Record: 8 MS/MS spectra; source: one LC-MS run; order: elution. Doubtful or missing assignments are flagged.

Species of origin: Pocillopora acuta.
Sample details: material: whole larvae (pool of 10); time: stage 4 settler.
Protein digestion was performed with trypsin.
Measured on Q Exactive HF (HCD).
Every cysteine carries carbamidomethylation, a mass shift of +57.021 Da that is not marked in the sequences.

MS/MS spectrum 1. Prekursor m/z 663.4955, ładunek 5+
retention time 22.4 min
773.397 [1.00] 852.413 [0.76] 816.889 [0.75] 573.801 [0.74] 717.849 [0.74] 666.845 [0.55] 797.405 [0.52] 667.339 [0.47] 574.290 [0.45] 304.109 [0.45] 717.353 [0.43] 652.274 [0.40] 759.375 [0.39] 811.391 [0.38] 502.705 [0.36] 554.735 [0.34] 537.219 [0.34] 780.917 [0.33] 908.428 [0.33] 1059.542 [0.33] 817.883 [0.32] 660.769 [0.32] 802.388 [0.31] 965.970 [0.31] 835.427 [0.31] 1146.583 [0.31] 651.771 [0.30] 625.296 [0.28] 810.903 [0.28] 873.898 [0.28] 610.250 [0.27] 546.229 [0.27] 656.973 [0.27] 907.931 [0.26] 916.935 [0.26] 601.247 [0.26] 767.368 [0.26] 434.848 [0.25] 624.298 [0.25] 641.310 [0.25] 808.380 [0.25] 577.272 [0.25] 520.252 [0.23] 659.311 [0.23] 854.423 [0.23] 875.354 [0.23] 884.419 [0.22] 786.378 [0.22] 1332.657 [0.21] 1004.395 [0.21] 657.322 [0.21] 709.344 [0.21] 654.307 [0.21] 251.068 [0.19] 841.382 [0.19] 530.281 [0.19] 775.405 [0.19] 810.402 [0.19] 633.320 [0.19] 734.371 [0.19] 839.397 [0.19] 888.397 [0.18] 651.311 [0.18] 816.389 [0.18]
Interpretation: ADHHLEGDESQTCQADGQWSGTKPVCLER picked at isotope +2 (high)
Peak annotations: [(773.397, "y6"), (852.413, "y15(2+)"), (816.889, "y14(2+)"), (573.801, "y10(2+)"), (666.845, "y11(2+)"), (652.274, "b12-17(2+)"), (759.375, "y13(2+)"), (502.705, "b9(2+)"), (537.219, "b10-18(2+)"), (908.428, "y16-17(2+)+i"), (1059.542, "y9"), (660.769, "b12(2+)"), (1146.583, "y10"), (651.771, "b12-18(2+)"), (610.250, "b11(2+)"), (546.229, "b10(2+)"), (907.931, "y16-17(2+)"), (601.247, "b11-18(2+)"), (808.380, "y14-17(2+)"), (577.272, "y4"), (659.311, "y5-17"), (875.354, "b8"), (1332.657, "y11"), (1004.395, "b9"), (530.281, "y9(2+)")]

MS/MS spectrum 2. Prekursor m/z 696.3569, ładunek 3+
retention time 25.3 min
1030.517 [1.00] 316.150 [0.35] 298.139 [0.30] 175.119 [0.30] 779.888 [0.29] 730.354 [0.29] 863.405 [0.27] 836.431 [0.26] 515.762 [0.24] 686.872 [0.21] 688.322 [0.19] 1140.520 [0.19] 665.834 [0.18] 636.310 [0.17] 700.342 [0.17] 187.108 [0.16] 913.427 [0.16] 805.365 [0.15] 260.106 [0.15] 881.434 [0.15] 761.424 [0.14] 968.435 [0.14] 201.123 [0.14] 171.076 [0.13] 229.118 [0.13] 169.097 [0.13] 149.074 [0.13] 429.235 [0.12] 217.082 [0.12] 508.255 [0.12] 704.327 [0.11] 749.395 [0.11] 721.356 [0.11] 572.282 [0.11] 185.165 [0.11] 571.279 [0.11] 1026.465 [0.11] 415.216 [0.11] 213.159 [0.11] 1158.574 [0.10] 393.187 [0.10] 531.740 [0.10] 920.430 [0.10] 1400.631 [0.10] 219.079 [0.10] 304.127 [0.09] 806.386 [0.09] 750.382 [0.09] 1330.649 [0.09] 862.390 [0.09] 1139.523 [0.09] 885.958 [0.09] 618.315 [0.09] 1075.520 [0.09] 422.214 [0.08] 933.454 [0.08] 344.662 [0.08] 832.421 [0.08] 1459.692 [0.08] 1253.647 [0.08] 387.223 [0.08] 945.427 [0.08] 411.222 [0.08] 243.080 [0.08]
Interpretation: VSEVLVETAQPGDKEELSR picked at isotope +1 (very high)
Peak annotations: [(1030.517, "y9"), (316.150, "b3"), (298.139, "b3-18"), (175.119, "y1"), (779.888, "y14(2+)"), (730.354, "y13(2+)"), (836.431, "y15(2+)"), (515.762, "y9(2+)"), (665.834, "y12(2+)"), (187.108, "b2"), (201.123, "LS internal"), (229.118, "EV internal"), (169.097, "b2-18"), (429.235, "SEVL internal"), (217.082, "SE internal"), (721.356, "y13-18(2+)"), (185.165, "VL-28 internal"), (571.279, "y10-17(2+)"), (415.216, "b4"), (213.159, "VL internal"), (1158.574, "y10"), (1330.649, "y12"), (885.958, "y16(2+)"), (933.454, "y8"), (1459.692, "y13"), (387.223, "a4")]

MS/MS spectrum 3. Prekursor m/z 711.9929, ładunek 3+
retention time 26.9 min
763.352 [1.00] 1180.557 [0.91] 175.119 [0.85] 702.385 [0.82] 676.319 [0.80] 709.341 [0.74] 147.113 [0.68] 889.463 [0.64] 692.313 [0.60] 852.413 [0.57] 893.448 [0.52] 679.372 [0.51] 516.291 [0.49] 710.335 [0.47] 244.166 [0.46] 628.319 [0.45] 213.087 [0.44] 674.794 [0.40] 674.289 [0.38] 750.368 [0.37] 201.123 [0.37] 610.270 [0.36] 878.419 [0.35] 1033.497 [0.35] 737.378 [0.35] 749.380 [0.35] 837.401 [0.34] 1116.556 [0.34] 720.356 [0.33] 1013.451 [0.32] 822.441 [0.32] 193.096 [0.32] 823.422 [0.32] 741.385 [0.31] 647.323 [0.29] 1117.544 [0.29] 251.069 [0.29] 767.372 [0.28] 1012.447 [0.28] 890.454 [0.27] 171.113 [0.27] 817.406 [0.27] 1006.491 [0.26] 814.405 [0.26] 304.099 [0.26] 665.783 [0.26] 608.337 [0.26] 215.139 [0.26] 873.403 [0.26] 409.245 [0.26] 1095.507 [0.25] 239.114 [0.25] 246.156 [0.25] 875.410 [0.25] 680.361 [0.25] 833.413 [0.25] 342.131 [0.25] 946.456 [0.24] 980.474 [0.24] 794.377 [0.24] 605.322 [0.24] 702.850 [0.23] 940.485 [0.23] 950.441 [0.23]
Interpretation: QAHLCVLAN(+0.98)NCDEAQYVK (low) or QAHLCVLANN(+0.98)CDEAQYVK (very low) or Q(+0.98)AHLCVLANNCDEAQYVK (very low)
Positional isomers that this scan does not fully resolve.
Peak annotations under the best match: [(709.341, "b6"), (147.113, "y1"), (692.313, "b6-17"), (852.413, "y7"), (610.270, "b5"), (737.378, "y6"), (720.356, "y6-17"), (1013.451, "y8+i"), (822.441, "b7"), (1012.447, "y8"), (608.337, "y5"), (409.245, "y3")]

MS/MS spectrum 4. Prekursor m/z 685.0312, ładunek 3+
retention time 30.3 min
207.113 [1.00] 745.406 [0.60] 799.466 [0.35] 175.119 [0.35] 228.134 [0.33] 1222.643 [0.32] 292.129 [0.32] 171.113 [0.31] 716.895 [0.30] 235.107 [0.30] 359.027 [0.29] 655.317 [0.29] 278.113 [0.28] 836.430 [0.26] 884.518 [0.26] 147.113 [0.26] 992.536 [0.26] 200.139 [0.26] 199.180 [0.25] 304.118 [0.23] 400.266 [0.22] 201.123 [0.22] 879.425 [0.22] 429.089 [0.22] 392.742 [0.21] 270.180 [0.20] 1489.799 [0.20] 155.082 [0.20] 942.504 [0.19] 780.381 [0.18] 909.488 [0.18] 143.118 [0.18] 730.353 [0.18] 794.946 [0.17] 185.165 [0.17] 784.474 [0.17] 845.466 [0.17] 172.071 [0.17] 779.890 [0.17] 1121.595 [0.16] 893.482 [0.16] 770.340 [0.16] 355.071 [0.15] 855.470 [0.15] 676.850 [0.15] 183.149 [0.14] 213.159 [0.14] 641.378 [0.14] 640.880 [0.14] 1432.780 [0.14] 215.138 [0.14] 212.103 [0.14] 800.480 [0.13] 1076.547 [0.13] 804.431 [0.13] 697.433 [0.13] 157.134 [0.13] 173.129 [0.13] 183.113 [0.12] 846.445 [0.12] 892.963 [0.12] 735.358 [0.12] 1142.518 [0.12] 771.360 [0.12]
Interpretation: SFGATVGPITESTRPIYQK picked at isotope +1 (very high)
Peak annotations: [(207.113, "a2"), (745.406, "y13(2+)"), (1222.643, "y10"), (292.129, "b3"), (716.895, "y12(2+)"), (235.107, "b2"), (147.113, "y1"), (1489.799, "y13"), (909.488, "y17(2+)"), (794.946, "y14(2+)"), (845.466, "y15(2+)"), (1121.595, "y9"), (1432.780, "y12")]

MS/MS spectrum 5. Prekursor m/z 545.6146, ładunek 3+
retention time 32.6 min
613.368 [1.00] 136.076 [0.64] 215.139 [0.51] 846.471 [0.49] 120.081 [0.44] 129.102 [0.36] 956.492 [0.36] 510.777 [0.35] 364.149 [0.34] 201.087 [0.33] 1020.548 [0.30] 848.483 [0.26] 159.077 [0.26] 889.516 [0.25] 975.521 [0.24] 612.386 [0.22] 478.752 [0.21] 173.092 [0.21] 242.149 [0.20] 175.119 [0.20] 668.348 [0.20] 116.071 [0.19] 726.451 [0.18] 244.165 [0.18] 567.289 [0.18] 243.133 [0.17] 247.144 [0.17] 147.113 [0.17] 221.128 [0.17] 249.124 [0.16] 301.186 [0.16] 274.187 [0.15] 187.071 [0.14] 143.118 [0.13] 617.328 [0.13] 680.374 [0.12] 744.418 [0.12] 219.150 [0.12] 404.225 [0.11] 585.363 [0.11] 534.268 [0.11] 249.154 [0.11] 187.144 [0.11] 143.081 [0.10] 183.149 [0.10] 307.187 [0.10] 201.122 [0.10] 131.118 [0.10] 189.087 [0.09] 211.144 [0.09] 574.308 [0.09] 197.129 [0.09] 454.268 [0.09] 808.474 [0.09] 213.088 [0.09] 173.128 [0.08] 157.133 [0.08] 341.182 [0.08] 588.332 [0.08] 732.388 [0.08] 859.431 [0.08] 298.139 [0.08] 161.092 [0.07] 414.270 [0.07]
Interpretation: DAIDSLPDKLYGATR (high)
Peak annotations: [(136.076, "Imm-Y"), (510.777, "y9(2+)"), (1020.548, "y9"), (159.077, "a2"), (175.119, "y1"), (668.348, "y12(2+)"), (567.289, "y5"), (187.071, "b2"), (617.328, "PDKLY internal"), (680.374, "y6"), (404.225, "y4"), (454.268, "LPDK internal"), (808.474, "y7"), (341.182, "PDK internal")]

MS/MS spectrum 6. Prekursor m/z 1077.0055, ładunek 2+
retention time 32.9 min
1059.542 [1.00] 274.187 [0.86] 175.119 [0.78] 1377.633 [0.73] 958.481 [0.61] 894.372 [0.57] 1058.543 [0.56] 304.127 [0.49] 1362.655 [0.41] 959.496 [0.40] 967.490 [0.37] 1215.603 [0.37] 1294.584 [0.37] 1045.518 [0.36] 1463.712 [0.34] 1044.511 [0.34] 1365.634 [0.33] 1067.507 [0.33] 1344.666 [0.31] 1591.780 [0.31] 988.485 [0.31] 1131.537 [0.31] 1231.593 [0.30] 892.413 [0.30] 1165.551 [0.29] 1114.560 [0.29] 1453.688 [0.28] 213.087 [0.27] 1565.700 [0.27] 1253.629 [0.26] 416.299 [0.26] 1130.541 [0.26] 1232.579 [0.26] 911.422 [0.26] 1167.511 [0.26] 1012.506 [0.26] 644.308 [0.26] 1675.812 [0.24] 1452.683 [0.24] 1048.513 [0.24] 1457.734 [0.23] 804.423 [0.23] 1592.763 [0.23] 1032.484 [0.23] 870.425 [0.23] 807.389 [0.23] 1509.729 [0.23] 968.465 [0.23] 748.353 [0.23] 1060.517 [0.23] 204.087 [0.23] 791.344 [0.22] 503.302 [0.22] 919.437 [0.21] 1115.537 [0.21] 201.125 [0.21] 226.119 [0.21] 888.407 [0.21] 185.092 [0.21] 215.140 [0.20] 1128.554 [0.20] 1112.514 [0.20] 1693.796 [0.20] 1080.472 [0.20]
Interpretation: AGADVM(+15.99)QTFTFYASDDKLR picked at isotope +1 (very high)
Peak annotations: [(175.119, "y1"), (1362.655, "y11"), (967.490, "y8"), (1215.603, "y10"), (1463.712, "y12"), (1044.511, "parent-64(2+)"), (1067.507, "parent-18(2+)"), (1344.666, "y11-18"), (1591.780, "y13"), (1114.560, "y9"), (416.299, "y3"), (1167.511, "b11-18"), (804.423, "y7"), (1032.484, "y18-17(2+)"), (919.437, "y15(2+)")]

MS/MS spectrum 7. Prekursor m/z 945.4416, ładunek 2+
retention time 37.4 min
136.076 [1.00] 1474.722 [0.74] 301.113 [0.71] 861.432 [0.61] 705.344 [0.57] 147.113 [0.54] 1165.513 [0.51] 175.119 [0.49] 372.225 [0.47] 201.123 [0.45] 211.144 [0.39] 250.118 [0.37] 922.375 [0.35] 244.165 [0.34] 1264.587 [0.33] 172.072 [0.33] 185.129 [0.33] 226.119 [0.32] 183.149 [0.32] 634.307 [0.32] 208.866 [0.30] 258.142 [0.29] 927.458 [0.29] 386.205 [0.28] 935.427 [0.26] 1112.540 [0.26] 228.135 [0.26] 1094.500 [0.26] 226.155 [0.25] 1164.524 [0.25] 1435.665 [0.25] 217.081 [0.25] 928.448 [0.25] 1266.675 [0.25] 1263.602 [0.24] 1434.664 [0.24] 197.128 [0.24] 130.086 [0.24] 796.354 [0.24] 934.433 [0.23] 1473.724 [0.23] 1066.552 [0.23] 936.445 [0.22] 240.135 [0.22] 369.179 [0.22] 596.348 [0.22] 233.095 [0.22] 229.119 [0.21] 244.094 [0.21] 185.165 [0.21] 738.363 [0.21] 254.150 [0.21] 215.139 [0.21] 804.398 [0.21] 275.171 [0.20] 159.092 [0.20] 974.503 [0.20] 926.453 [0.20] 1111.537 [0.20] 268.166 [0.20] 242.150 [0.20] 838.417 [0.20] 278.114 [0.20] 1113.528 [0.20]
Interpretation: unknown

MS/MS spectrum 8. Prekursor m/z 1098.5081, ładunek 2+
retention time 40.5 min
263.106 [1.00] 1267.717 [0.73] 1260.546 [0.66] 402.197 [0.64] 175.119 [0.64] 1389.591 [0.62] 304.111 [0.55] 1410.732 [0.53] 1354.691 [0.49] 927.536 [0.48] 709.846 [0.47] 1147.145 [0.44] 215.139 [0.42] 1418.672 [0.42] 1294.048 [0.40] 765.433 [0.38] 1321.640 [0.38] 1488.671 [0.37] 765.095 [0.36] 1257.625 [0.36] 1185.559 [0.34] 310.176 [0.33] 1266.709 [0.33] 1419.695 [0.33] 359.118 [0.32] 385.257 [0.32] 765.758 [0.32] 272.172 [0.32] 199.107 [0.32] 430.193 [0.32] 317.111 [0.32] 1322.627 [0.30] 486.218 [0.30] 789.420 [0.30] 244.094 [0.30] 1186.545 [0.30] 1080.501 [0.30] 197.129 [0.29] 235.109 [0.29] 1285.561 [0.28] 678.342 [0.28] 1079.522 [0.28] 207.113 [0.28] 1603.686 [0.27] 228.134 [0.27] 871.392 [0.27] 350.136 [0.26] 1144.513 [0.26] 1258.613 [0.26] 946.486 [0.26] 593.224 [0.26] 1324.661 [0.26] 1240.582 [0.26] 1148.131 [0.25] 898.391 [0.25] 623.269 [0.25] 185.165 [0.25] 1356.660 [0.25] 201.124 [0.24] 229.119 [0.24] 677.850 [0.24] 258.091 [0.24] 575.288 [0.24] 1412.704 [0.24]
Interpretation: LTLTYDVEYPETFSEEMK picked at isotope +1 (high)
Peak annotations: [(1260.546, "y10"), (1389.591, "y11"), (215.139, "b2"), (1488.671, "y12"), (197.129, "b2-18"), (1603.686, "y13"), (871.392, "y7"), (623.269, "y5")]